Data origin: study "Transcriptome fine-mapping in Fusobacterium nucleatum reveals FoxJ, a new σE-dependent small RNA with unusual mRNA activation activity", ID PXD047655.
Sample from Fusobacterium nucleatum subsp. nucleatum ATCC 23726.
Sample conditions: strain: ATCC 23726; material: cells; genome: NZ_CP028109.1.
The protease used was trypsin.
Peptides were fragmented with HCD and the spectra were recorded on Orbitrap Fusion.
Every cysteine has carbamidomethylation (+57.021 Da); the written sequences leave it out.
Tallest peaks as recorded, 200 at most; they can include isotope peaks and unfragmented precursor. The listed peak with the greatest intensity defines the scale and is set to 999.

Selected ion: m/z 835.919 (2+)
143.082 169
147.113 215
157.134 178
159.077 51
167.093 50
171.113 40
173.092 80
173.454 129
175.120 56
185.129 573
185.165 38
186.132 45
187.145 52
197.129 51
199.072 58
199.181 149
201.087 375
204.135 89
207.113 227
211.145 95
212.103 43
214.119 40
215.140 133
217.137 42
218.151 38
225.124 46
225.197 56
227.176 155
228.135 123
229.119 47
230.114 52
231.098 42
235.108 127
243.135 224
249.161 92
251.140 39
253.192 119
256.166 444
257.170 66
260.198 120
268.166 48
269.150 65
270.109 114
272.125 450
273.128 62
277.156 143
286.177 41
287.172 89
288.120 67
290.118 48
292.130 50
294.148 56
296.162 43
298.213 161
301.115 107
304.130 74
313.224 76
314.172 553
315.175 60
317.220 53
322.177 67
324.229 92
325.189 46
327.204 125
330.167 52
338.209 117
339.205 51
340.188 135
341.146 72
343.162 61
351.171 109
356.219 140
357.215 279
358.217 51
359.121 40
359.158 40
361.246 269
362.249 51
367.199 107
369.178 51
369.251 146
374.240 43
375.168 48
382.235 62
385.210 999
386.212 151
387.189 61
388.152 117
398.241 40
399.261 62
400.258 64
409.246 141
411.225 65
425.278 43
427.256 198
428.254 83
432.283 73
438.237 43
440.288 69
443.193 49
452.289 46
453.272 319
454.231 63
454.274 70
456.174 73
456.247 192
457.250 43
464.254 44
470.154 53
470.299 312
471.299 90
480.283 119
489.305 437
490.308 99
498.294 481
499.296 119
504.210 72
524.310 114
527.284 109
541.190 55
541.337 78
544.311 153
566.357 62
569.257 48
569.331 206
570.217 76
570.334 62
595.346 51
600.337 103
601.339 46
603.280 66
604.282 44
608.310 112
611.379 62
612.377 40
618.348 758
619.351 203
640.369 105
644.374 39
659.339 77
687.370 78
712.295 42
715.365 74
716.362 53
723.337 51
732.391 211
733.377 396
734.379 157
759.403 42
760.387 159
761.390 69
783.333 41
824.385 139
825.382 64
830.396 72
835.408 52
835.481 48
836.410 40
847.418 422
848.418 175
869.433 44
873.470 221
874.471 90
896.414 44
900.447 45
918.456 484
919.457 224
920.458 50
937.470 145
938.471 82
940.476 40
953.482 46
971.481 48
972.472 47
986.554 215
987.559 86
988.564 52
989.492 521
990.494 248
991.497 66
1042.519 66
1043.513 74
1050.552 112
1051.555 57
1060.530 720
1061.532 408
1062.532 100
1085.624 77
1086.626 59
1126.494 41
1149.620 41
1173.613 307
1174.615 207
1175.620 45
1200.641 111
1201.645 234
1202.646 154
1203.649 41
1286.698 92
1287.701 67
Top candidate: AYGTEVILTDGSLGM[+15.9949]K (90%)
Calculated monoisotopic mass: 1669.8233 Da
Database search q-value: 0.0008
Source protein: cysteine synthase (cysK, D5RBE8)
Position in protein: 106-121
Organism: Fusobacterium nucleatum
Fragment matches: y1 147.113 | a2 207.113 | b2 235.108 | y3-CH4SO 287.172 | b3 292.130 | y2 294.148 | y3 351.171 | b4-H2O 375.168 | y4-CH4SO 400.258 | y4 464.254 | b5-H2O 504.210 | y6-CH4SO 544.311 | b6-H2O 603.280 | b6-H2O 13C 604.282 | y6 608.310 | y7-CH4SO 659.339 | y7 723.337 | y8-CH4SO 760.387 | y8-CH4SO 13C 761.390 | y8 824.385 | y8 13C 825.382 | y9-CH4SO 873.470 | y9-CH4SO 13C 874.471 | y9 937.470 | y9 13C 938.471 | y10-CH4SO 986.554 | y10-CH4SO 13C 987.559 | y10-CH4SO 13C2 988.564 | y10 1050.552 | y10 13C 1051.555 | y11-CH4SO 1085.624 | y11-CH4SO 13C 1086.626 | y11 1149.620